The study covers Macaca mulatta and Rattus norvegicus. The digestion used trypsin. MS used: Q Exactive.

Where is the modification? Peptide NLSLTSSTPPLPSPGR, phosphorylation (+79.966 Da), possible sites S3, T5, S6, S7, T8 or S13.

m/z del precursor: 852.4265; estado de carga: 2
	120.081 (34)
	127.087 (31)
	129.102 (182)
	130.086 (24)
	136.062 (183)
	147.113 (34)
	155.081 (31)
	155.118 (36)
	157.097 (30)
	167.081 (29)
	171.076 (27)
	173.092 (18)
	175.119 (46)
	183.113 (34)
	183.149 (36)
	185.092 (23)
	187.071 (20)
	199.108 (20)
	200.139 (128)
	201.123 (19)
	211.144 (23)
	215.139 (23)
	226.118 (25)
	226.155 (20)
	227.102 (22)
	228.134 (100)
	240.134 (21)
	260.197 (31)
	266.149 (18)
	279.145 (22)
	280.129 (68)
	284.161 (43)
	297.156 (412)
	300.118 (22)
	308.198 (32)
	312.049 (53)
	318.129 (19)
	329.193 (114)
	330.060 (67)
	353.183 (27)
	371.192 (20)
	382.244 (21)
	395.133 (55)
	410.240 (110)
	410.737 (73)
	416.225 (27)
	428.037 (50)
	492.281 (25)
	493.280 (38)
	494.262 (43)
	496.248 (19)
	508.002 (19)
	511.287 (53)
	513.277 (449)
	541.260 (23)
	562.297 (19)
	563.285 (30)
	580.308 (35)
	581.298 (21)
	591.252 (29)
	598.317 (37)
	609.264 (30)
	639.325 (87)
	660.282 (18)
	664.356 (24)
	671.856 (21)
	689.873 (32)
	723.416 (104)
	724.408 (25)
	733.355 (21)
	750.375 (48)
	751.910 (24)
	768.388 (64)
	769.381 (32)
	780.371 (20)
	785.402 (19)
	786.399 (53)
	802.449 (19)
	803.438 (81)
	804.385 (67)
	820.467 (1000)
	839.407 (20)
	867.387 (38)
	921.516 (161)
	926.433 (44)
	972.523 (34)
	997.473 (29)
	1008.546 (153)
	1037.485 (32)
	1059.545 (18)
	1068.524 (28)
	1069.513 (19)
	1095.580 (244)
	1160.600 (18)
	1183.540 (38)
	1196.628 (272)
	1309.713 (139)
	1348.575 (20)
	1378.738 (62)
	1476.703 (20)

b3 at 395.133, y12 at 1196.628 and y13 at 1309.713 can be matched with the modification on S3, but not with it on T5. S3, not S6, is consistent with y11 at 1095.580, y12 at 1196.628 and y13 at 1309.713. What is seen for y10 at 1008.546, y11 at 1095.580 and y12 at 1196.628 fits S3 and does not fit S7. It sits on S3: NLS[Phospho]LTSSTPPLPSPGR.

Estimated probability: 0.99
Assigned peaks:
mz,ion
175.12,y1
329.19,y3
416.23,y4
513.28,y5
723.42,y7
820.47,y8
410.74,y8^2
921.52,y9
1008.55,y10
1095.58,y11
1196.63,y12
1309.71,y13
1476.70,y14
228.13,b2
395.13,b3
609.26,b5
496.25,y5-17
802.45,y8-18
1378.74,y14-98
689.87,y14-98^2
297.16,b3-98
410.24,b4-98
511.29,b5-98
591.25,b5-18
598.32,b6-98
786.40,b8-98
200.14,a2
803.44,precursor-98^2
127.09,internal-PG-28
155.08,internal-PG
157.10,internal-PS-28
167.08,internal-PS-18
183.15,internal-PL-28
185.09,internal-PS
199.11,internal-TP
211.14,internal-PL
215.14,internal-LT
308.20,internal-PPL
492.28,internal-PPLPS